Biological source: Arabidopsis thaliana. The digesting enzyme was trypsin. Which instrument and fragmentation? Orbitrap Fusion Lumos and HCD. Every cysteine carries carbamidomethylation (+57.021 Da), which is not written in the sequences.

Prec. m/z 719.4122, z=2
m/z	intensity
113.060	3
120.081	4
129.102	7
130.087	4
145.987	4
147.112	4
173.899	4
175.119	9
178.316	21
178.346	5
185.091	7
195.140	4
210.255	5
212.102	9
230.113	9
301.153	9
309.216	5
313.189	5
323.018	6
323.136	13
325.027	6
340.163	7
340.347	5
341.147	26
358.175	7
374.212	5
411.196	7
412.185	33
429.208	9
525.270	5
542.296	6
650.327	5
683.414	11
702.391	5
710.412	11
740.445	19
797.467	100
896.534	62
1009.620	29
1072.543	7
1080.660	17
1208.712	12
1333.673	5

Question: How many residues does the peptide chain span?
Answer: Its length is 14 residues.

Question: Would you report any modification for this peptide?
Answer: No, none to report.

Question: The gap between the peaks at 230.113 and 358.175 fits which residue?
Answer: Gap: 128.062 | Match: glutamine (Q) | Residue mass: 128.059

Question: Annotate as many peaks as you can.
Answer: 797.467 = y8, 896.534 = y9, 412.185 = b4-NH3, 1009.620 = y10, 341.147 = b3-NH3, 740.445 = y7, 1080.660 = y11, 1208.712 = y12, 710.412 = precursor-H2O++, 683.414 = y6, 212.102 = b2-H2O, 175.119 = y1, 429.208 = b4, 301.153 = internal TQA, 230.113 = b2, 340.163 = b3-H2O, 358.175 = b3, 411.196 = b4-H2O, 542.296 = b5, 525.270 = b5-NH3, 313.189 = internal QAL, 374.212 = y3

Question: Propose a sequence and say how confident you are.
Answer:
  QTQALVGGPLVQAR | 99%

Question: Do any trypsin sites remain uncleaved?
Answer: There are none.

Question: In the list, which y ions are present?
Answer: y1, y3, y6, y7, y8, y9, y10, y11 and y12.

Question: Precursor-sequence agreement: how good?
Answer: Calculated m/z 719.4123 implies an error of -0.1 ppm.